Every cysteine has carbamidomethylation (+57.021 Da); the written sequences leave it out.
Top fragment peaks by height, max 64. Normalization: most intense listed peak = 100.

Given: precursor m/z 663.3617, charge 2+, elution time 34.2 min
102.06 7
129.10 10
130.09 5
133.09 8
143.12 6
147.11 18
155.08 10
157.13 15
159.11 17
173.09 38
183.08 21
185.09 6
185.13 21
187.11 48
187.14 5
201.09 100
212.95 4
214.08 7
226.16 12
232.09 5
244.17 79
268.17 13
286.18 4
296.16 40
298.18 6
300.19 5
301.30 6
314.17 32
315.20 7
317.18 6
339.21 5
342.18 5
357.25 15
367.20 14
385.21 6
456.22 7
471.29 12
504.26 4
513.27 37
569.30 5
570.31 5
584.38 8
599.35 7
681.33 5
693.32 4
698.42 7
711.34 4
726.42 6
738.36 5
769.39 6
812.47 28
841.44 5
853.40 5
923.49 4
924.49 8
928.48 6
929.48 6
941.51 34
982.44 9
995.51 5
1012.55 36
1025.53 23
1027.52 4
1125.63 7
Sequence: EALAENNLNLPK 0.99
Formula: C57H96N16O20
Mass error: +7.7 ppm
Explained intensity: 65%
Protein match: Interleukin-6 (IL6, P05231)
Position in protein: 83-94
Organism: Homo sapiens
Precursor neutral mass: 1324.709 Da
Stretches of unproven order: E1-A2
Peak identities: a1 = 102.06 | y1-H2O = 129.10 | y1-NH3 = 130.09 | y1 = 147.11 | internal-AL-CO = 157.13 | a2 = 173.09 | b2-H2O = 183.08 | internal-AL = 185.13 | b2 = 201.09 | y2-H2O = 226.16 | y2 = 244.17 | a3 = 286.18 | b3-H2O = 296.16 | b3 = 314.17 | internal-NNL = 342.18 | y3 = 357.25 | b4-H2O = 367.20 | b4 = 385.21 | internal-NNLN = 456.22 | y4 = 471.29 | y5 = 584.38 | y6 = 698.42 | y7 = 812.47 | y8-NH3 = 924.49 | y8 = 941.51 | y9-NH3 = 995.51 | y9 = 1012.55 | y10 = 1125.63

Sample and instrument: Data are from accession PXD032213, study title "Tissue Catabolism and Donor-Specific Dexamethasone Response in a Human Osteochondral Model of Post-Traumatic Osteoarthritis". The biological source of the sample is Homo sapiens. The sample: material: explant culture medium; clinical group: normal (Collins grade 0-1); treatment: mechanical injury + TNF-alpha/IL-6/sIL-6R; dose: 60% strain impact; 25 ng/mL TNF-alpha + 50 ng/mL IL-6 + 250 ng/mL sIL-6R; time: pooled medium days 3-21; medium: low-glucose phenol red-free DMEM. The proteins were cleaved with trypsin. Acquisition: HCD on Q Exactive HF-X.